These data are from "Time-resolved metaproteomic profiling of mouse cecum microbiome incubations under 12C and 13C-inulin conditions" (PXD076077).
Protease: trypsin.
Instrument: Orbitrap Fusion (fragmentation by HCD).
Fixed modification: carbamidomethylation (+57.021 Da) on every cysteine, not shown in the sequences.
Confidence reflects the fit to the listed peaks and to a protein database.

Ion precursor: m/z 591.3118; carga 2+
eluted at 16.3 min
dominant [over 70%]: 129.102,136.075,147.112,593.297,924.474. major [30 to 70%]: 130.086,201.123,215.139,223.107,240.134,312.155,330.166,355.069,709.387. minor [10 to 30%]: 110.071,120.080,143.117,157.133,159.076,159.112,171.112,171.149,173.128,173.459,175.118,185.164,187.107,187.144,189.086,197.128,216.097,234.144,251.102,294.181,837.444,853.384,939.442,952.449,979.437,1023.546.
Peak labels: {"120.080": "Imm-F", "129.102": "y1-H2O", "130.086": "y1-NH3", "147.112": "y1", "159.076": "b2", "240.134": "b3-H2O", "294.181": "y2", "709.387": "y6", "837.444": "y7", "924.474": "y8", "1023.546": "y9"}
Best hit: ASVSQSQTVFK
Probability: 99%
Modified residues: none | Formula: C51H84N14O18 | Calculated monoisotopic mass: 1180.6088 Da | Error: +0.2 ppm | Intensity explained: 37% | Observed mass: 1180.609 Da | Order not shown by the fragments: A1-S2, S6-V9